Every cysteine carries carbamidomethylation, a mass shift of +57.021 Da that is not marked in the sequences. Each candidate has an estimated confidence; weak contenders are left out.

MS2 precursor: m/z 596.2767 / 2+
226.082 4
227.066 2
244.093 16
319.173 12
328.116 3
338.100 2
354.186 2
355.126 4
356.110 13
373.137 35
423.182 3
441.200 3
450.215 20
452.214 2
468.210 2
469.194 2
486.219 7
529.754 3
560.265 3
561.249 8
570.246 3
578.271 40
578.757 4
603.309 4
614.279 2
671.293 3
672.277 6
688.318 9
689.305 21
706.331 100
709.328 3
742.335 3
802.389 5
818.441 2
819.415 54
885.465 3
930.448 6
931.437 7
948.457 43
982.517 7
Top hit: DQEIQQMSGR (confidence 0.99)
PTMs: none
Chemical formula: C46H78N16O19S
Calculated mass: 1190.5350 Da
Explained intensity: 90%
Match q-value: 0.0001
Observed mass: 1190.539 Da
Peak annotations: 706.33 -> y6 | 819.42 -> y7 | 948.46 -> y8 | 578.27 -> y5 | 373.14 -> b3 | 689.31 -> y6-NH3 | 450.22 -> y4 | 244.09 -> b2 | 356.11 -> b3-NH3 | 319.17 -> y3 | 688.32 -> y6-H2O | 561.25 -> y5-NH3 | 486.22 -> b4 | 931.44 -> y8-NH3 | 930.45 -> y8-H2O | 802.39 -> y7-NH3 | 355.13 -> b3-H2O | 226.08 -> b2-H2O | 742.34 -> b6 | 560.27 -> y5-H2O | 529.75 -> y9-H2O²⁺ | 227.07 -> b2-NH3 | 469.19 -> b4-NH3 | 468.21 -> b4-H2O | 614.28 -> b5

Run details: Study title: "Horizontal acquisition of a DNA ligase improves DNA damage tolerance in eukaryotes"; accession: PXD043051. Taxon: Adineta vaga. Sample conditions: material: whole animal soluble protein extract. The protein sample was treated with trypsin for digestion. The peptides were measured on timsTOF Pro.